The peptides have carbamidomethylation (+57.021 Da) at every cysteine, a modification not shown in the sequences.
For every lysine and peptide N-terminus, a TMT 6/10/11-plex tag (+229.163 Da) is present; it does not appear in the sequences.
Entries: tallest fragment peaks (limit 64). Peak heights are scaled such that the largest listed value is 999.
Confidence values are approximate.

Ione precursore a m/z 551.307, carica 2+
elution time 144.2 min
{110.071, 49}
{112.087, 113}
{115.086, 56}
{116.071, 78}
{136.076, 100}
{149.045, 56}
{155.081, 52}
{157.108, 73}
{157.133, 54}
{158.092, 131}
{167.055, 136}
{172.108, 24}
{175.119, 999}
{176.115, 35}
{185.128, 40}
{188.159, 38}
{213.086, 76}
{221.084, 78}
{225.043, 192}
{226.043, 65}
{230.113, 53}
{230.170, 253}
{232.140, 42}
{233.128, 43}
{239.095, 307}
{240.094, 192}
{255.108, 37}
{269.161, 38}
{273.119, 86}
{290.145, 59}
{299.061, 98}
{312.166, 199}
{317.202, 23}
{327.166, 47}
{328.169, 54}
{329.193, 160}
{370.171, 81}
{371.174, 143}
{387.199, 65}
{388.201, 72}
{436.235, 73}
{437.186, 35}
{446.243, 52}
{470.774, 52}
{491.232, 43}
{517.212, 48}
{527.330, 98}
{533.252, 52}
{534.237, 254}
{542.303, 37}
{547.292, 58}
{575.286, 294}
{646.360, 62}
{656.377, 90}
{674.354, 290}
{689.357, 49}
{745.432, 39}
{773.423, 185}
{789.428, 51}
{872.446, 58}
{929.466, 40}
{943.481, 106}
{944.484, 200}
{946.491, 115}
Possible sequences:
1. SEEVVPGR, high, 99%
Modified residues: only the fixed ones | Calculated monoisotopic mass: 1100.6029 Da | Matched intensity: 47% | Measured neutral mass: 1100.599 Da | Cleavage: one end was not made by the enzyme | Order not shown by the fragments: none
Interpreted peaks: 112.087 imm. R-NH3, 157.108 y1-H2O+, 158.092 y1-NH3+, 175.119 y1+, 230.170 cleaved tag, 232.140 y2+, 312.166 y3-NH3+, 317.202 b1+, 329.193 y3+, 446.243 b2+, 527.330 y5+, 542.303 precursor-H2O++, 547.292 a3+, 575.286 b3+, 646.360 a4+, 656.377 y6+, 674.354 b4+, 745.432 a5+, 773.423 b5+

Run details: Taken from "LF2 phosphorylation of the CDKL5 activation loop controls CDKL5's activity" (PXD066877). The sample originates from Chlamydomonas reinhardtii. Conditions of this sample: method: TMT 6-plex, Q Exactive Plus. The digestion used trypsin. Fragmentation mode: HCD.